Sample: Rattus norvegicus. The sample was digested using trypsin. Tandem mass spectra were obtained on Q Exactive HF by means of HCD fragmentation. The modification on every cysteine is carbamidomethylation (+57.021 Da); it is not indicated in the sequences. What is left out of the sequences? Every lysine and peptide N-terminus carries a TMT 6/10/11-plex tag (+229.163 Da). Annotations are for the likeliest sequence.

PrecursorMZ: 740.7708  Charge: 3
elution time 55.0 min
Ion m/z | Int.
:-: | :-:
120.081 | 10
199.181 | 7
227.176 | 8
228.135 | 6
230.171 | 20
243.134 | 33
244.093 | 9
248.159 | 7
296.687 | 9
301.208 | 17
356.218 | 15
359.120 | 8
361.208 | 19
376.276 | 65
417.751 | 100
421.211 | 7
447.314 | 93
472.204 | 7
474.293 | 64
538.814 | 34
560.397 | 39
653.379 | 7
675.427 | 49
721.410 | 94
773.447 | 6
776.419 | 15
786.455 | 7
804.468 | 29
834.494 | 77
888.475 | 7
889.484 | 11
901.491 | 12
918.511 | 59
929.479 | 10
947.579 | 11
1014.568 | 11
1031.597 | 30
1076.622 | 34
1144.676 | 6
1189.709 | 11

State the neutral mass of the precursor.
Result 2219.291 Da; calc: (m/z − 1.00728) × 3.

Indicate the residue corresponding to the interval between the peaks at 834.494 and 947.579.
That is a gap of 113.085, so it matches leucine or isoleucine (L/I) (residue mass 113.084).

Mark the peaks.
y1 376.276, y2 447.314, y3 560.397, y4 675.427, y5 804.468, y6 918.511, y7 1031.597, y8 1144.676, b1 301.208, b5 721.410, b6 834.494, b7 947.579, b8 1076.622, b9 1189.709, y5-H2O 786.455, y6-NH3 901.491, y7-NH3 1014.568, int(LL-CO) 199.181, int(LL) 227.176, int(IN) 228.135, int(EL) 243.134, int(NE) 244.093, int(ELL) 356.218, int(NED) 359.120, int(PPPE) 421.211, int(INED) 472.204, whole tag 230.171

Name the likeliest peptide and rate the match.
- APPPELLEIINEDIAK (prob. 99%)

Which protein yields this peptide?
Protein disulfide-isomerase A6 (Pdia6, Q63081), residues 273 to 288.